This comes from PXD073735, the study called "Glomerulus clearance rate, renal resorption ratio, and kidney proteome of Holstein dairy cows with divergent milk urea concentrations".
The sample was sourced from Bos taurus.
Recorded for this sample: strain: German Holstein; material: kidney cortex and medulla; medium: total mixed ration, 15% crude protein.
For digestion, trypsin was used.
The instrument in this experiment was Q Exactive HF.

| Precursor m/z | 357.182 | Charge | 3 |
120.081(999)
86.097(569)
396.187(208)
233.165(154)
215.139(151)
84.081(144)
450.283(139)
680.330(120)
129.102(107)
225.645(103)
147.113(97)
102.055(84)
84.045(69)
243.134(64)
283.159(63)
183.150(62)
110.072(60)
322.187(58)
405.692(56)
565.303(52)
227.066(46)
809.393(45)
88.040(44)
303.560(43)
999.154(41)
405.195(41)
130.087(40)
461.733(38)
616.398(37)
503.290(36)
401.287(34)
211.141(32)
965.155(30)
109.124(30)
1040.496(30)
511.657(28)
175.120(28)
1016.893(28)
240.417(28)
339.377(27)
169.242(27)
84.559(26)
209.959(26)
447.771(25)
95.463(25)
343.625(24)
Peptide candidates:
1) FLEDDFRK [very strong]
Elemental formula: C49H72N12O15 | Share of listed intensity explained: 79% | Cleavages seen: 6 of 7 | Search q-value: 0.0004 | Taxon: Bos taurus | Stretches of unproven order: F6-R7
Fragment assignments:
| m/z | ion |
|---|---|
| 147.113 | y1 |
| 450.283 | y3 |
| 225.645 | y3^2+ |
| 565.303 | y4 |
| 283.159 | y4^2+ |
| 680.330 | y5 |
| 809.393 | y6 |
| 405.195 | y6^2+ |
| 461.733 | y7^2+ |
| 129.102 | y1-H2O |
| 130.087 | y1-NH3 |
| 396.187 | y6-H2O^2+ |
| 233.165 | a2 |
| 215.139 | LE-CO internal |
| 243.134 | LE internal |
| 84.045 | Imm-E-H2O |
| 84.081 | Imm-K-NH3 |
| 86.097 | Imm-L/I |
| 88.040 | Imm-D |
| 102.055 | Imm-E |
| 120.081 | Imm-F |